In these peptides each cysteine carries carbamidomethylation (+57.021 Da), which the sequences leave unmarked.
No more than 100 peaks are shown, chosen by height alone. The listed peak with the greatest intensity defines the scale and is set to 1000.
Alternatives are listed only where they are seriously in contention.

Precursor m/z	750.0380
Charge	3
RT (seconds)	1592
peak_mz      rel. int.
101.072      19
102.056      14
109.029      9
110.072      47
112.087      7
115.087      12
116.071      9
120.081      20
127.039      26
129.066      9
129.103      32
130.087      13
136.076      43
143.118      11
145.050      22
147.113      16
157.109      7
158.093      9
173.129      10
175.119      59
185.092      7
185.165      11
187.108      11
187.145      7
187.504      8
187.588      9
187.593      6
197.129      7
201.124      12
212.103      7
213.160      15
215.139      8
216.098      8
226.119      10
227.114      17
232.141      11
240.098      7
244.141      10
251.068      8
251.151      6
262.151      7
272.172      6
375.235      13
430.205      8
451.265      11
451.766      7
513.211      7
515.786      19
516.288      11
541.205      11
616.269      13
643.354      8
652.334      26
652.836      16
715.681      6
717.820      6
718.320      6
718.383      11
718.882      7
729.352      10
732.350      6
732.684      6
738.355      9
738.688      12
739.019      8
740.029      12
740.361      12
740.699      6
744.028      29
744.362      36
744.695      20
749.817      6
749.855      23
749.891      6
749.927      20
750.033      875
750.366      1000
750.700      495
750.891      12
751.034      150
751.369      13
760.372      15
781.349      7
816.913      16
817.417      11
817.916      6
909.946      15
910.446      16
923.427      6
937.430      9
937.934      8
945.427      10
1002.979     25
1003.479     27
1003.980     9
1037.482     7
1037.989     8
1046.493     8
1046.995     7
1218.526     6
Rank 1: SRGEGQ[Deamidated]ISEGSEEQIRELSR
Probability correct: 0.98
Modifications: deamidation on Q6 | Monoisotopic mass: 2247.0727 Da | Error: +8.6 ppm | Intensity explained: 82% | Bond coverage: 10 of 19 | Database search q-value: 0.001 | Protein match: Cupin type-1 domain-containing protein (CFC21_079957, A0A9R1I1Q5) | Residues: 223-242 | Neutral mass: 2247.092 Da | Order not fixed by the main ion series: S1-R2, G3-E4, G5-Q6, S8-E9, G10-E12, Q14-E17
Identified fragments:
101.07 immonium Q
102.06 immonium E
112.09 immonium R-17
157.11 y1-18
158.09 y1-17
175.12 y1
227.11 b2-17
244.14 b2
262.15 y2
375.24 y3
430.21 b4
451.27 y7(2+)
451.77 y7(2+) iso1
515.79 y8(2+)
516.29 y8(2+) iso1
616.27 b6
643.35 y5-17
652.33 y11(2+)
652.84 y11(2+) iso1
729.35 b7
744.03 precursor-18(3+)
744.36 precursor-18(3+) iso1
744.70 precursor-18(3+) iso2
750.03 precursor(3+)
750.37 precursor(3+) iso1
750.70 precursor(3+) iso2
751.03 precursor(3+) iso3
760.37 y13(2+)
816.91 y14(2+)
817.42 y14(2+) iso1
817.92 y14(2+) iso2
909.95 y16(2+)
910.45 y16(2+) iso1
937.43 b17(2+)
937.93 b17(2+) iso1
945.43 b9
1002.98 y18(2+)
1003.48 y18(2+) iso1
1003.98 y18(2+) iso2
1037.48 b19(2+)
1037.99 b19(2+) iso1
1218.53 b12

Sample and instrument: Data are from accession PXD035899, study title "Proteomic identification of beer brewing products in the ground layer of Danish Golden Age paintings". Sample conditions: material: painting ground layer (canvas). Proteolysis: trypsin. Instrument and fragmentation method: Q Exactive HF, HCD.